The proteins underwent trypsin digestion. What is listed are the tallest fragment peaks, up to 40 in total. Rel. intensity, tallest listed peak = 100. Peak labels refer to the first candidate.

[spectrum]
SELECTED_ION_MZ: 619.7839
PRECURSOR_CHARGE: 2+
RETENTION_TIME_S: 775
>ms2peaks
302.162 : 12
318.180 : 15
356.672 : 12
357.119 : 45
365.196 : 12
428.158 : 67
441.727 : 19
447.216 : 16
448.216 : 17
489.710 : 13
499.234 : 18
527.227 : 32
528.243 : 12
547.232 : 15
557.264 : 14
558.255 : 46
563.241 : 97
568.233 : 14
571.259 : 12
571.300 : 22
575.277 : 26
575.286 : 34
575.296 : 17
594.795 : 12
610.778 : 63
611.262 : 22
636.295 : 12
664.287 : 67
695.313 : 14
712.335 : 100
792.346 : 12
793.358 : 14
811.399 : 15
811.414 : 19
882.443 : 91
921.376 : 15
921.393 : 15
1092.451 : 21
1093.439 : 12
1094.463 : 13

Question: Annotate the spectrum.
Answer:
318.18,y3
356.67,y6^2
357.12,b2
365.20,internal VHQ
428.16,b3
441.73,y8^2
447.22,y4
489.71,b8^2
499.23,a4
527.23,b4
557.26,y5-18
558.26,y5-17
563.24,y9^2
575.28,y5
610.78,precursor-18^2
611.26,precursor-17^2
636.30,a5
664.29,b5
695.31,y6-17
712.34,y6
792.35,b6
811.40,y7
882.44,y8
921.39,b7
1092.45,b9

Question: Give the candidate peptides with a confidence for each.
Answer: LY(+79.97)AVHQEGNK (secure, 99%)

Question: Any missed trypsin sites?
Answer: None.

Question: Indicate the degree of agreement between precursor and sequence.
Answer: By calculation the m/z is 619.7819, which means an error of +3.2 ppm.